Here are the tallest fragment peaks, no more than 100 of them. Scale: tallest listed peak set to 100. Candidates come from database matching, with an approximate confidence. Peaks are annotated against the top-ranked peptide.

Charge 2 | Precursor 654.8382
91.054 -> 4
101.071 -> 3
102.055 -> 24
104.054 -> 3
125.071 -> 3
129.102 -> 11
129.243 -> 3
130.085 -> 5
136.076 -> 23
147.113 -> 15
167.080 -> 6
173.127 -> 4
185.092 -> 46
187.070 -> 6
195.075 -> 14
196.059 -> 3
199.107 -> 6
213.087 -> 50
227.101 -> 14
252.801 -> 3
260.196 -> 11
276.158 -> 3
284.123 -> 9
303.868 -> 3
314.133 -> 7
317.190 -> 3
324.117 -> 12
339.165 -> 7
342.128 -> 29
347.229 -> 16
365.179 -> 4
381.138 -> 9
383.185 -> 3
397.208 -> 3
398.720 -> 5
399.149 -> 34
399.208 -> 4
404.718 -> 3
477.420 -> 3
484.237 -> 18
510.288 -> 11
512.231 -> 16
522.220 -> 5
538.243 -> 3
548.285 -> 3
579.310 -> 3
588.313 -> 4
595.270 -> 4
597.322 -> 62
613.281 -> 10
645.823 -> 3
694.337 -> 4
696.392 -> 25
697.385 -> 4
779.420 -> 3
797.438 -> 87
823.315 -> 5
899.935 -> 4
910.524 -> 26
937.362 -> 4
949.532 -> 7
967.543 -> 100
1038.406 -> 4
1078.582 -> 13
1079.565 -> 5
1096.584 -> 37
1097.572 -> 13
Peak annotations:
mz,ion
147.113,y1 +K
260.196,y2 +L
347.229,y3 +S
510.288,y4 +Y
597.322,y5 +S
696.392,y6 +V
797.438,y7 +T
910.524,y8 +L
967.543,y9 +G
1096.584,y10 +E
213.087,b2 +DP
342.128,b3 +E
399.149,b4 +G
512.231,b5 +L
613.281,b6 +T
129.102,y1-H2O
130.085,y1-NH3
579.310,y5-H2O
779.420,y7-H2O
949.532,y9-H2O
1078.582,y10-H2O
1079.565,y10-NH3
588.313,y11-H2O^2
195.075,b2-H2O
324.117,b3-H2O
381.138,b4-H2O
595.270,b6-H2O
694.337,b7-H2O
185.092,a2
314.133,a3
484.237,a5
187.070,internal EG
199.107,internal PE-CO
227.101,internal PE
284.123,internal PEG
397.208,internal PEGL
102.055,immonium E
136.076,immonium Y
Possible identities:
- DPEGLTVSYSLK 99%
PTMs: none | Calculated monoisotopic mass: 1307.6609 Da | Protein match: Cadherin-17 (Cdh17, Q9R100)

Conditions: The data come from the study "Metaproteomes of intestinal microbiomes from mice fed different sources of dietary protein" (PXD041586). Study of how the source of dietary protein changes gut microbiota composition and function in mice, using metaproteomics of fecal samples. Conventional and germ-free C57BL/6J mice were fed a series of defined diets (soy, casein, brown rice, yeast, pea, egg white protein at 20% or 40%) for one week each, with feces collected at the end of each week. Conditions of this sample: strain: C57BL/6J; material: feces; treatment: 20% casein protein diet. Proteins were digested with trypsin. The mass spectrometer used was Q Exactive HF, with HCD as the fragmentation method.